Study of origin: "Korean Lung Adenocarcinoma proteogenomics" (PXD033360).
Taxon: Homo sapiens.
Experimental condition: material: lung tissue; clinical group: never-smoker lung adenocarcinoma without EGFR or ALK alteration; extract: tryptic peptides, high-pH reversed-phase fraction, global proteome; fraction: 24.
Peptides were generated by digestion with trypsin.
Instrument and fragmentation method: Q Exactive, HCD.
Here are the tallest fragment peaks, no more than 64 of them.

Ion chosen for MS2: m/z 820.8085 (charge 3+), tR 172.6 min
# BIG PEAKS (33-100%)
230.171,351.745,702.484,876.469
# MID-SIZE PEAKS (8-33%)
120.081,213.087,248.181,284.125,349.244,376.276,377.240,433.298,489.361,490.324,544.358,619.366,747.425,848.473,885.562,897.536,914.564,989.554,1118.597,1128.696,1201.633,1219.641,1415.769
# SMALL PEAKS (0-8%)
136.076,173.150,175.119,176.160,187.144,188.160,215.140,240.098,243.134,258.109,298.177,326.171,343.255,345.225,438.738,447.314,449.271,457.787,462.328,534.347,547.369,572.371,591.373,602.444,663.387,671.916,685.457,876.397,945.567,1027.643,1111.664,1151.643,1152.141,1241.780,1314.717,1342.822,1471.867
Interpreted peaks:
- 120.081: immonium F
- 187.144: internal TI-28
- 213.087: internal PD
- 215.140: internal TI
- 230.171: intact tag
- 240.098: internal EQ-18
- 243.134: internal LE
- 258.109: internal EQ
- 326.171: internal IPD
- 349.244: a1
- 351.745: y4^2+
- 376.276: y1
- 377.240: b1
- 433.298: y2
- 449.271: y6-17^2+
- 457.787: y6^2+
- 462.328: a2
- 490.324: b2
- 572.371: y3-17
- 591.373: a3
- 619.366: b3
- 671.916: y10^2+
- 685.457: y4-17
- 702.484: y4
- 747.425: b4
- 848.473: a5
- 876.469: b5
- 897.536: y6-17
- 914.564: y6
- 989.554: b6
- 1027.643: y7
- 1111.664: y8-17
- 1118.597: b7
- 1128.696: y8
- 1201.633: b8-18
- 1219.641: b8
- 1241.780: y9
- 1314.717: b9-18
- 1342.822: y10
- 1415.769: b10-18
- 1471.867: y11
Sequence: (tmt)-FLEQELETITIPDLRGK(tmt), probability 99%
PTMs: a TMT 6/10/11-plex tag on the N-terminus and a TMT 6/10/11-plex tag on K17; Molecular formula: C106[13C]8H188N24[15N]2O33; Calculated mass: 2459.4041 Da; Bonds covered: 14 of 16; Measured neutral mass: 2459.404 Da; Residues the ladder does not order: P12-D13, L14-R15